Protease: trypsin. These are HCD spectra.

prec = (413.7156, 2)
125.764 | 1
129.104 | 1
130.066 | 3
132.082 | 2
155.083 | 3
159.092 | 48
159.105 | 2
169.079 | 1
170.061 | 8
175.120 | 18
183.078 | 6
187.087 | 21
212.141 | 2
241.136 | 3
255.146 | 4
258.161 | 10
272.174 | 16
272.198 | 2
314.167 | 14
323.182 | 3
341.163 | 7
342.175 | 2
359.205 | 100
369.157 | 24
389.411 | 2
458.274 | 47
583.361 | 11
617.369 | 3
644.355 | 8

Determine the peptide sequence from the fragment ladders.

The precursor sits at m/z 413.7156 with charge 2+, so the neutral mass is 825.417 Da.

y series read C-terminus first; origin at water plus a proton (19.018):
y1 175.120: +156.102 = R
y2 272.174: +97.054 = P
y3 359.205: +87.031 = S
y4 458.274: +99.069 = V
y5 644.355: +186.081 = W
From the final y ion to the full peptide (MH+): 182.07 = a gap, not read here

b ladder, read from the N-terminal end, beginning with a proton (1.007):
b 183.078: +182.071 = a gap, not read here
b 369.157: +186.079 = W

These steps get as far as [gap 182.071]WVSPR, leaving the gaps open.

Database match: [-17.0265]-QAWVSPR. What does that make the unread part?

[-17.0265]-QA accounts for the 182.071 gap (calc. 182.069).
Whole peptide: calculated 825.413 Da, measured 825.417.

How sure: 0.99
Peak identities: y3 359.205; imm. W 159.092; y4 458.274; b3 369.157; y1 175.120; y2 272.174; y5-NH3²⁺ 314.167; y5 644.355; a3 341.163; b2 183.078; y2-NH3 255.146; a2 155.083; y3-NH3 342.175